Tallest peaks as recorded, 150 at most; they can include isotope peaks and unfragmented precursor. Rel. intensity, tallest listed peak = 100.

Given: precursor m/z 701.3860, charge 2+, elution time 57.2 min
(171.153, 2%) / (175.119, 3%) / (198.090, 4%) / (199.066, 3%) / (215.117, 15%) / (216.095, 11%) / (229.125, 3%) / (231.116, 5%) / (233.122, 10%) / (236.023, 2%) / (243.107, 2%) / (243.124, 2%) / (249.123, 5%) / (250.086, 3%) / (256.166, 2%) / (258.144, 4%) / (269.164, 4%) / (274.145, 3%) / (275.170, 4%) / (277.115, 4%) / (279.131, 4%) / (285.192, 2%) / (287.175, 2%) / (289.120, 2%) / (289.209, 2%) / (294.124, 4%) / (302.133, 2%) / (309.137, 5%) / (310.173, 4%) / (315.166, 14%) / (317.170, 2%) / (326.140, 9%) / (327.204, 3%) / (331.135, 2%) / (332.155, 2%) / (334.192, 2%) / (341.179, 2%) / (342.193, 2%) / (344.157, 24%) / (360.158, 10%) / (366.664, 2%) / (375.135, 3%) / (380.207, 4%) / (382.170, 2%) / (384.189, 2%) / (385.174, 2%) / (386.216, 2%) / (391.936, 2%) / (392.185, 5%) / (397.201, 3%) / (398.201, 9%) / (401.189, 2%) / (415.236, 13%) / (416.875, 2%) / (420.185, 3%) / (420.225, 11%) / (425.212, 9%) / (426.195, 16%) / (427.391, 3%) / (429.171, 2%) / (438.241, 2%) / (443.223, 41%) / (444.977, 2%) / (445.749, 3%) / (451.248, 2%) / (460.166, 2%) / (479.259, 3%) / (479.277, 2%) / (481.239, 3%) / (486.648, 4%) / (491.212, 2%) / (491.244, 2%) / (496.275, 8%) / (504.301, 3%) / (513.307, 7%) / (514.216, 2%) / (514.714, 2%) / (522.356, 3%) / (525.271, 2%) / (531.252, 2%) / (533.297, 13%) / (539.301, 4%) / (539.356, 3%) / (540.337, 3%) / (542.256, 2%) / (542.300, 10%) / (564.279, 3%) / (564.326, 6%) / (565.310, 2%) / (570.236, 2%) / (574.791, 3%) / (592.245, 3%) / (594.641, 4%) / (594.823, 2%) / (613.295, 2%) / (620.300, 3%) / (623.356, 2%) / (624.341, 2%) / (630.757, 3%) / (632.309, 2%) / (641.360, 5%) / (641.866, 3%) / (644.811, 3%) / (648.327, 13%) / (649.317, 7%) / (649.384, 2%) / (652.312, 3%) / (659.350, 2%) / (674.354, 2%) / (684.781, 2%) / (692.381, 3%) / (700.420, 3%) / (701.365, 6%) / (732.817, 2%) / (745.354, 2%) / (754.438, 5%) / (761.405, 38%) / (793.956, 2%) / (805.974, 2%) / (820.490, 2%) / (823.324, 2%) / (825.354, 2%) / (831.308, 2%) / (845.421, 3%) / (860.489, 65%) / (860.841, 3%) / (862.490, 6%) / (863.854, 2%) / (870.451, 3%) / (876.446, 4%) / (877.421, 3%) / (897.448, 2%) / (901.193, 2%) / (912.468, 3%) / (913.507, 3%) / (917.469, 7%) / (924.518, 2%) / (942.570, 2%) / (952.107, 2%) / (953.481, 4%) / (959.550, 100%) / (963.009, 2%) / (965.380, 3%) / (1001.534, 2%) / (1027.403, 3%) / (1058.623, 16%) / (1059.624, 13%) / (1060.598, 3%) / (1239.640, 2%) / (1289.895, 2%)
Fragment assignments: y1 +R 175.119; y4 +SAS 420.225; y5 +L 533.297; y6 +D 648.327; y7 +I 761.405; y8 +V 860.489; y9 +V 959.550; y10 +V 1058.623; b3 +GAS 216.095; b4 +Q 344.157; b5 +V 443.223; b6 +V 542.300; b7 +V 641.360; b8 +I 754.438; b3-H2O 198.090; b4-H2O 326.140; b5-H2O 425.212; b5-NH3 426.195; b6-NH3 525.271; b7-H2O 623.356; b7-NH3 624.341; precursor-H2O++ 692.381; internal-SQV 315.166; internal-QVV 327.204; y10 iso1 1059.624
Candidate: GASQVVVIDLSASR 0.99
Modifications: none
Chemical formula: C59H104N18O21
Backbone bonds with an ion: 9 of 13
Protein: Sorbitol dehydrogenase (Sord, P27867)
Residues: 196-209

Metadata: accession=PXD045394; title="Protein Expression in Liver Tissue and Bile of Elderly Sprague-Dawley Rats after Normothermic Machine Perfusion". The biological source of the sample is Rattus norvegicus. Sample details: strain: Sprague-Dawley; material: liver tissue. Protease used: trypsin. Spectrometer: impact II.